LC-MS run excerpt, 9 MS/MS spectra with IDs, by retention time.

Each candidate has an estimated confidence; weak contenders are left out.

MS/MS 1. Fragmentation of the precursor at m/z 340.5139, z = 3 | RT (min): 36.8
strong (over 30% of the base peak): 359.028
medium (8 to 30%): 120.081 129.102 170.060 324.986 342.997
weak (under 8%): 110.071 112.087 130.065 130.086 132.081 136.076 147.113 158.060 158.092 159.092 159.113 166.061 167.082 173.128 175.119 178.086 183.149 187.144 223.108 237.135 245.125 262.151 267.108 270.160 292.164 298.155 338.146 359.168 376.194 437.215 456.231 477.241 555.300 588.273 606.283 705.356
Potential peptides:
1. WKVETNSR, highly likely, 90%
Modified residues: none; Bond coverage: 6 of 7; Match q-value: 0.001; Source protein: Exosome complex component RRP4 (Exosc2, Q8VBV3); Neutral mass: 1018.520 Da
Interpreted peaks:
175.119 y1
262.151 y2
159.092 imm(W)
376.194 y3
606.283 y5
158.092 b2++
705.356 y6
359.168 y3-NH3
477.241 y4
298.155 b2-NH3
588.273 y5-H2O
112.087 imm(R-NH3)
245.125 y2-NH3

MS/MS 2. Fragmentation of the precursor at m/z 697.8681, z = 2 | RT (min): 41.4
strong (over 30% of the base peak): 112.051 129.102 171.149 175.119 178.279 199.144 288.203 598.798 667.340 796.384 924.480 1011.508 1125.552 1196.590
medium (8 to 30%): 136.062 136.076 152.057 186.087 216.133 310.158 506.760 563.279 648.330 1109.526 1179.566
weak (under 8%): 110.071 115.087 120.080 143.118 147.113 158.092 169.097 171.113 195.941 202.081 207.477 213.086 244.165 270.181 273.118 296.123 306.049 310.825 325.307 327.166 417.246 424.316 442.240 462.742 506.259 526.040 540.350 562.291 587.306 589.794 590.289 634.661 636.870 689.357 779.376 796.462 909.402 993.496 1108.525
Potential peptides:
1. VVANSKESYELR, almost certain, 99%
Modified residues: none; Bond coverage: 10 of 11; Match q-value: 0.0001; Source protein: Large ribosomal subunit protein eL22 (Rpl22, P67984); Neutral mass: 1393.722 Da
Interpreted peaks:
796.384 y6
171.149 a2
1196.590 y10
667.340 y5
199.144 b2
1011.508 y8
598.798 y10++
288.203 y2
1125.552 y9
924.480 y7
175.119 y1
1179.566 y10-NH3
136.076 imm(Y)
563.279 y9++
648.330 y11++
186.087 AN internal
216.133 SK internal
270.181 b3
462.742 y7++
506.259 y8++
590.289 y10-NH3++
589.794 y10-H2O++
158.092 y1-NH3
417.246 y3
1108.525 y9-NH3
689.357 parent-NH3++
273.118 ANS internal
143.118 VA-CO internal
202.081 NS internal
171.113 VA internal
993.496 y8-H2O

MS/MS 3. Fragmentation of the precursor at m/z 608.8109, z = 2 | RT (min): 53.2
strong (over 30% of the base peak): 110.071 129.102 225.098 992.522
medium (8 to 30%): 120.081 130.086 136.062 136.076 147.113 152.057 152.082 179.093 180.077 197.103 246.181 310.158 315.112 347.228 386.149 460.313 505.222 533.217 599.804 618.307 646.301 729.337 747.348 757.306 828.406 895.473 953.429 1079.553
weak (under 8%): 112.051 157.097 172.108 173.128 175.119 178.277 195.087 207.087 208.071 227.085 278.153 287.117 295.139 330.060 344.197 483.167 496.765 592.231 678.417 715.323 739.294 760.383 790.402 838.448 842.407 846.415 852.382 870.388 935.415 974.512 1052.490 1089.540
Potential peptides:
1. HSPGC(+57.02)AFLTVK, almost certain, 99%
Modified residues: carbamidomethylation on C5; Bond coverage: 9 of 10; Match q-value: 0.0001; Source protein: Baculoviral IAP repeat-containing protein 5 (Birc5, O70201); Neutral mass: 1215.607 Da
Interpreted peaks:
225.098 b2
992.522 y9
110.071 imm(H)
129.102 y1-H2O
197.103 a2
147.113 y1
533.217 PGC(+57.02)AF internal
599.804 parent-H2O++
1079.553 y10
646.301 PGC(+57.02)AFL internal
386.149 PGC(+57.02)A internal
120.081 imm(F)
130.086 y1-NH3
953.429 b9-H2O
347.228 y3
460.313 y4
895.473 y8
246.181 y2
757.306 b7
315.112 PGC(+57.02) internal
739.294 b7-H2O
496.765 y9++
974.512 y9-H2O
678.417 y6
870.388 b8
207.087 b2-H2O
592.231 b6-H2O
838.448 y7
852.382 b8-H2O
1052.490 b10-H2O

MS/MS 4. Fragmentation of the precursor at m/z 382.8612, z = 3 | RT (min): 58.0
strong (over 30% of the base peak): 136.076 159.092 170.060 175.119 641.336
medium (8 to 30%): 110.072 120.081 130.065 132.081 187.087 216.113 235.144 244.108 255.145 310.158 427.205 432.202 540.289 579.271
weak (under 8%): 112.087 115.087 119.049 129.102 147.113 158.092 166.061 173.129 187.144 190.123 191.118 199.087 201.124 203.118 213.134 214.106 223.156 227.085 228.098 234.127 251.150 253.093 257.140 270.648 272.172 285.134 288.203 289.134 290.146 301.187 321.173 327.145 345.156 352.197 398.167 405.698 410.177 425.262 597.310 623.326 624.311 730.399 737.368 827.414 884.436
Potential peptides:
1. YVGWTLHDR, almost certain, 99%
Modified residues: none; Bond coverage: 7 of 8; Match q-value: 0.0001; Source protein: Cohesin subunit SA-1 (Stag1, Q9D3E6); Neutral mass: 1145.562 Da
Interpreted peaks:
136.076 imm(Y)
159.092 imm(W)
175.119 y1
641.336 y5
110.072 imm(H)
235.144 a2
427.205 y3
216.113 GW-CO internal
540.289 y4
244.108 GW internal
290.146 y2
410.177 y3-NH3
214.106 y3++
253.093 HD internal
884.436 y7
251.150 LH internal
405.698 y6-NH3++
158.092 y1-NH3
352.197 TLH internal
345.156 GWT internal
624.311 y5-NH3
223.156 LH-CO internal
270.648 y4++
321.173 y5++
623.326 y5-H2O
827.414 y6
112.087 imm(R-NH3)
327.145 GWT-H2O internal

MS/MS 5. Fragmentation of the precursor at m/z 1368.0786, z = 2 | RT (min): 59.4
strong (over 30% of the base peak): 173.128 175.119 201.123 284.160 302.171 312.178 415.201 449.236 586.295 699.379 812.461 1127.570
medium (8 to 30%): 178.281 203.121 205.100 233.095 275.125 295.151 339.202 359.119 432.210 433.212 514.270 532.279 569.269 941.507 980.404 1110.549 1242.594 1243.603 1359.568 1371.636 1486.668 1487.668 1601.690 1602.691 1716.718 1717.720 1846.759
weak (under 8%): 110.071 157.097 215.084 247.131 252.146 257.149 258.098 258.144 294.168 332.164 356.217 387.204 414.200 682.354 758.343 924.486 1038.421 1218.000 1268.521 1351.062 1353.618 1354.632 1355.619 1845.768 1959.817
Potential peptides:
1. SLTMVEDNEDDDEDGEELLHHHR, almost certain, 99%
Modified residues: none; Bond coverage: 19 of 22; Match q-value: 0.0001; Neutral mass: 2734.143 Da
Interpreted peaks:
1127.570 y9
449.236 y3
302.171 b3
586.295 y4
284.160 b3-H2O
312.178 y2
175.119 y1
201.123 b2
415.201 b4-H2O
812.461 y6
173.128 a2
699.379 y5
233.095 TM internal
941.507 y7
1371.636 y11
1487.668 y12 isotope
1486.668 y12
433.212 b4
1243.603 y10 isotope
1242.594 y10
275.125 HH internal
1602.691 y13 isotope
1601.690 y13
980.404 y16++
205.100 TM-CO internal
1717.720 y14 isotope
1110.549 y9-NH3
1716.718 y14
359.119 EDN internal
432.210 y3-NH3
569.269 y4-NH3
1359.568 parent-NH3++
295.151 y2-NH3
514.270 b5-H2O
532.279 b5
1846.759 y15 isotope
332.164 TMV internal
215.084 TM-H2O internal
110.071 imm(H)
924.486 y7-NH3
1354.632 y11-H2O isotope
1845.768 y15
247.131 HH-CO internal
356.217 ELL internal
1959.817 y16
682.354 y5-NH3
758.343 b7-H2O
294.168 y2-H2O
1353.618 y11-H2O

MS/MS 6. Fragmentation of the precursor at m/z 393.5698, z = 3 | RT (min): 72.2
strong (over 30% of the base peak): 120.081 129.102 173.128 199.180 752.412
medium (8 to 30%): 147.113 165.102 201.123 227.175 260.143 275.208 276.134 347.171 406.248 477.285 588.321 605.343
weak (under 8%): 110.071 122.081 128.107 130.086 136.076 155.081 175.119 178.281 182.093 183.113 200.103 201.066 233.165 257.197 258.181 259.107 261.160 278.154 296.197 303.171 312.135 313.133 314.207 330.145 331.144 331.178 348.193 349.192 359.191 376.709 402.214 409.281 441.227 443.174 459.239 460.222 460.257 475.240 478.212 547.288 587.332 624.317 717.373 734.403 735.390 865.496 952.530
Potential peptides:
1. LISLFQAMKK, almost certain, 99%
Modified residues: none; Bond coverage: 8 of 9; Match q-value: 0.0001; Source protein: Plectin (Plec, Q9QXS1); Neutral mass: 1177.688 Da
Interpreted peaks:
173.128 IS-CO internal
199.180 a2
129.102 y1-H2O
120.081 imm(F)
752.412 y6
347.171 FQA internal
276.134 FQ internal
588.321 y5-NH3
201.123 IS internal
477.285 y4
275.208 y2
406.248 y3
260.143 MK internal
605.343 y5
147.113 y1
227.175 b2
296.197 b3-H2O
130.086 y1-NH3
952.530 y8
233.165 LF-CO internal
257.197 y2-H2O
200.103 QA internal
331.144 QAM internal
865.496 y7
314.207 b3
376.709 y6++
331.178 AMK internal
459.239 QAMK internal
348.193 SLF internal
460.257 y4-NH3
478.212 FQAM internal
258.181 y2-NH3
261.160 LF internal
183.113 IS-H2O internal
735.390 y6-NH3
409.281 b4-H2O

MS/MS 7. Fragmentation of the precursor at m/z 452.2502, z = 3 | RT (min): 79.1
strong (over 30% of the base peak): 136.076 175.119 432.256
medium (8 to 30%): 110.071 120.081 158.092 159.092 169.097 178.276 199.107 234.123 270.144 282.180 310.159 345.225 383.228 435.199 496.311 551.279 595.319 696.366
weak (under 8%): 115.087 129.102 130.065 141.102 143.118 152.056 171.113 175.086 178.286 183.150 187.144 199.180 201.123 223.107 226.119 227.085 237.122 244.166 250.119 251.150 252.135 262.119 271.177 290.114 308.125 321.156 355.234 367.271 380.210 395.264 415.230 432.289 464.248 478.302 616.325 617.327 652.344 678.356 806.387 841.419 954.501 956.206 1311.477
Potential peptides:
1. TPAILYTYSGLR, almost certain, 99%
Modified residues: none; Bond coverage: 9 of 11; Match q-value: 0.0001; Source protein: Cleavage and polyadenylation specificity factor subunit 7 (Cpsf7, Q8BTV2); Neutral mass: 1353.729 Da
Interpreted peaks:
136.076 imm(Y)
432.256 y4
175.119 y1
595.319 y5
270.144 b3
383.228 b4
282.180 PAI internal
169.097 PA internal
345.225 y3
496.311 b5
696.366 y6
158.092 y1-NH3
199.107 b2
355.234 a4
841.419 y7-H2O
678.356 y6-H2O
478.302 b5-H2O
171.113 a2
141.102 PA-CO internal
395.264 PAIL internal
290.114 YSG-H2O internal
271.177 y2-NH3
252.135 b3-H2O
954.501 y8-H2O
308.125 YSG internal
415.230 y4-NH3

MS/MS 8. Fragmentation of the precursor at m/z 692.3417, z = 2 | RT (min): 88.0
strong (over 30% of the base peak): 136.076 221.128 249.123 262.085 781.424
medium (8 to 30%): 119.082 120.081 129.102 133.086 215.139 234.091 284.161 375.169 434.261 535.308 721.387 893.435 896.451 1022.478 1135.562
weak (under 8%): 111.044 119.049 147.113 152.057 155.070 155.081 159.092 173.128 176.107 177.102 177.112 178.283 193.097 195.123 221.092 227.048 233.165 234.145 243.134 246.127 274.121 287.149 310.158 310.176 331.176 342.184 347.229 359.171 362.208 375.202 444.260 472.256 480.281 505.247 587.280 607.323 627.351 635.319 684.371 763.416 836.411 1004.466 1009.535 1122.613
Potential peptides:
1. TFLEGDWTSLSK, almost certain, 99%
Modified residues: none; Bond coverage: 10 of 11; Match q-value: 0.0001; Source protein: Putative RNA-binding protein 15B (Rbm15b, Q6PHZ5); Neutral mass: 1382.669 Da
Interpreted peaks:
221.128 a2
249.123 b2
893.435 y8
1022.478 y9
1135.562 y10
120.081 imm(F)
375.169 WTS internal
721.387 y6
434.261 y4
535.308 y5
129.102 y1-H2O
215.139 LE-CO internal
159.092 imm(W)
234.145 y2
147.113 y1
243.134 LE internal
1004.466 y9-H2O
362.208 b3
836.411 y7
347.229 y3

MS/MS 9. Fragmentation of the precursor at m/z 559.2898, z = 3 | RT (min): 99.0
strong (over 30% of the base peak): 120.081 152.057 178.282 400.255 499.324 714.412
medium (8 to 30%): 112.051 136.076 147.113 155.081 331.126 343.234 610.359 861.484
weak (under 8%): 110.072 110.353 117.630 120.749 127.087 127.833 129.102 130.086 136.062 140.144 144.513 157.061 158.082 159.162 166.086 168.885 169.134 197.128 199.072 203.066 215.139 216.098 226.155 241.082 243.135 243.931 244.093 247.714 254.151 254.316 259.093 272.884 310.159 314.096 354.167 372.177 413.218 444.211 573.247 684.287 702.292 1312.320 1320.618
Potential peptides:
1. SDQLEELFSQVGPVK, almost certain, 99%
Modified residues: none; Bond coverage: 11 of 14; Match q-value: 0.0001; Source protein: RNA-binding protein 28 (Rbm28, Q8CGC6); Neutral mass: 1674.848 Da
Interpreted peaks:
120.081 imm(F)
400.255 y4
714.412 y7
499.324 y5
861.484 y8
343.234 y3
147.113 y1
331.126 b3
155.081 GP internal
610.359 y6-NH3
197.128 PV internal
203.066 b2
243.135 LE internal
259.093 EE internal
215.139 LE-CO internal
244.093 DQ internal
216.098 SQ internal
702.292 b6
354.167 LEE-H2O internal
241.082 EE-H2O internal
254.151 VGP internal
169.134 PV-CO internal
129.102 y1-H2O
444.211 b4
130.086 y1-NH3
684.287 b6-H2O
372.177 LEE internal
573.247 b5
314.096 b3-NH3
127.087 GP-CO internal

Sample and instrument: The sample is from Mus musculus. Proximity labelling (BioID with BioSITe peptide enrichment) in mouse fibroblasts maps proteins at the nuclear lamina and lamin-associated domains (LADs). Cells expressing BirA-m6A-tracer with DD-Dam-LMNB1 were grown with or without shield-1 ligand, and compared with LAP2β-BioID and BirA-m6A-tracer-only controls. The proteins underwent trypsin digestion. Acquired on LTQ Orbitrap with HCD.